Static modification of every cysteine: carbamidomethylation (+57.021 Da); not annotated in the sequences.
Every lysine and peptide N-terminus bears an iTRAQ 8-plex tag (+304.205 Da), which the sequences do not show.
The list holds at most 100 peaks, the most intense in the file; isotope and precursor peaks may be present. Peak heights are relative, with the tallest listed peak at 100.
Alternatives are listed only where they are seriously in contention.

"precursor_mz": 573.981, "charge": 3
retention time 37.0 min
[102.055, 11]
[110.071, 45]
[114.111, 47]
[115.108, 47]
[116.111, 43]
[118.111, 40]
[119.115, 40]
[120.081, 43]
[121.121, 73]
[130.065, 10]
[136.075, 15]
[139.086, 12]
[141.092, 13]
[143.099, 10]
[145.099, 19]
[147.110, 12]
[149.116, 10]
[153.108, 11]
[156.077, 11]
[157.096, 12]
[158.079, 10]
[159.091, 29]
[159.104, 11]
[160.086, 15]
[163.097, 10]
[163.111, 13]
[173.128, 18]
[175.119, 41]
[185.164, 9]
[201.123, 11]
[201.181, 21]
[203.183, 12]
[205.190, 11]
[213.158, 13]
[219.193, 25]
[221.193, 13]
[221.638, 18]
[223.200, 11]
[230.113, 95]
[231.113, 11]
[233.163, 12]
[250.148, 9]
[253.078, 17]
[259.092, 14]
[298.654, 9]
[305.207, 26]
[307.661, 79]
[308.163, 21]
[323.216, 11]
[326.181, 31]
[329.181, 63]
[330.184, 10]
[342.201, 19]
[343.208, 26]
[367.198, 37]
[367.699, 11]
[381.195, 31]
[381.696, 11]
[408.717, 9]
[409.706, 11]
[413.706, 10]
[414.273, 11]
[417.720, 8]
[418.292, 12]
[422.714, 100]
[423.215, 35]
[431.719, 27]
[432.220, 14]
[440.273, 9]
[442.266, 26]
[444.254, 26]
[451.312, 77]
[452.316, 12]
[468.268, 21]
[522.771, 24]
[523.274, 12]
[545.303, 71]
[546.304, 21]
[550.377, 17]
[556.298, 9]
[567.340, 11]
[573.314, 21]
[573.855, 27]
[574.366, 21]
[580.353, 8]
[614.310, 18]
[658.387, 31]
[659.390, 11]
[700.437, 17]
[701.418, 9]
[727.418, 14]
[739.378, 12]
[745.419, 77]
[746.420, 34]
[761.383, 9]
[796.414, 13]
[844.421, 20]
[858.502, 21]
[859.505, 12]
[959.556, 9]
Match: HGDFTLSITTPAR [99%]
Molecular formula: C69[13C]7H122N21[15N]O23
Theoretical neutral mass: 1718.9258 Da
Matched intensity: 54%
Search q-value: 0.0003
Neutral mass: 1718.921 Da
Fragment annotation: 422.714 is b5-H2O++; 307.661 is b3++; 745.419 is y7; 121.121 is reporter ion; 545.303 is y5; 115.108 is reporter ion; 114.111 is reporter ion; 110.071 is imm H; 116.111 is reporter ion; 175.119 is y1; 118.111 is reporter ion; 119.115 is reporter ion; 423.215 is b5-H2O++ isotope; 746.420 is y7 isotope; 381.195 is b4++; 326.181 is y3-NH3; 658.387 is y6; 431.719 is b5++; 343.208 is y3; 444.254 is y4; 442.266 is b1; 522.771 is b7-H2O++; 546.304 is y5 isotope; 308.163 is b3++ isotope; 858.502 is y8; 844.421 is b5-H2O; 221.638 is b1++; 614.310 is b3; 173.128 is internal LS-CO; 432.220 is b5++ isotope; 727.418 is y7-H2O; 523.274 is b7-H2O++ isotope; 859.505 is y8 isotope; 201.123 is internal LS; 414.273 is a1; 659.390 is y6 isotope; 381.696 is b4++ isotope; 959.556 is y9; 298.654 is b3-H2O++; 761.383 is b4; 250.148 is b2++

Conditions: Source organism: Penaeus vannamei. Experimental condition: material: hepatopancreas; treatment: white spot syndrome virus infection; time: 12 h post infection. Digestion: trypsin. Acquisition was done on Q Exactive HF.